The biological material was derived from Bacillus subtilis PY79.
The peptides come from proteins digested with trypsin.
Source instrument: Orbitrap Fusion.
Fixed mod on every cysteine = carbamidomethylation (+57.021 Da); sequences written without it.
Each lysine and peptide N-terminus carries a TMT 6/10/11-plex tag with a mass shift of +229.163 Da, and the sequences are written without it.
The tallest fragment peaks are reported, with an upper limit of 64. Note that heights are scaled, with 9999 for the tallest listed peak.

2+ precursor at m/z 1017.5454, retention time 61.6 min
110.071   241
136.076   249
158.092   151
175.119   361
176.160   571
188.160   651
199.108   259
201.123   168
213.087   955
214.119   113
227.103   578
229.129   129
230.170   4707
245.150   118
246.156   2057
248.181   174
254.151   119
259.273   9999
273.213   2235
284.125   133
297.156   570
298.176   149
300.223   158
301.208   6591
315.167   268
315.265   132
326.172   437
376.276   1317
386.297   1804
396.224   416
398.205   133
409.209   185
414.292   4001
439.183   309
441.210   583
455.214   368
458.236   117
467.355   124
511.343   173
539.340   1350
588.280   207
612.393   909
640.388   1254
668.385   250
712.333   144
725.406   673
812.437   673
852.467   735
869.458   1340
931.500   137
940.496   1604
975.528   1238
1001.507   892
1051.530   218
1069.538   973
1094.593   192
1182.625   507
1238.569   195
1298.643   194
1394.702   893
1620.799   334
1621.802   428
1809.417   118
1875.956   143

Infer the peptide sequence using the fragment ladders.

Neutral precursor mass: 2033.076 Da, from m/z 1017.5454 at charge 2+.

y ions: C-terminus first, starting mass water plus a proton (19.018):
y1 376.276: +357.258 = K(+229.16)
y2 539.340: +163.064 = Y
y3 668.385: +129.045 = E
y4 725.406: +57.021 = G
y5 812.437: +87.031 = S
y6 869.458: +57.021 = G
y7 940.496: +71.038 = A
y8 1069.538: +129.042 = E
y9 1182.625: +113.087 = L/I
y11 1394.702: +212.077 = a gap consistent with D + P
y13 1620.799: +226.097 = a gap consistent with E + P
How far from the last y ion to MH+? 413.28 = a gap consistent with A + L/I, after taking off the terminal +229.16

From the N-terminus, the b series, with one proton (1.007) as its origin:
b1 301.208: +300.201 = A with the terminal +229.16
b2 414.292: +113.084 = L/I
b3 511.343: +97.051 = P
b4 640.388: +129.045 = E
b6 852.467: +212.079 = a gap consistent with D + P
b8 1094.593: +242.126 = a gap consistent with E + L/I

So far the sequence reads ALPE<212.079>LEAGSGEYK, with masses in place of the unread parts. L = Leu or Ile.

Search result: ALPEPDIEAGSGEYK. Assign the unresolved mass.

212.079 Da is PD, whose residues add up to 212.080.
The peptide's calculated mass is 2033.072 Da.

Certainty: firm, 99%
Marked peaks: 136.08: imm(Y), 199.11: PE-CO internal, 213.09: PD internal, 227.10: PE internal, 230.17: whole tag, 273.21: a1, 301.21: b1, 326.17: PDI internal, 376.28: y1, 386.30: a2, 414.29: b2, 439.18: PEPD internal, 455.21: EPDI internal, 511.34: b3, 539.34: y2, 612.39: a4, 640.39: b4, 668.39: y3, 725.41: y4, 812.44: y5, 852.47: b6, 869.46: y6, 940.50: y7, 1051.53: y8-H2O, 1069.54: y8, 1094.59: b8, 1182.63: y9, 1394.70: y11, 1620.80: y13, 1621.80: y13+i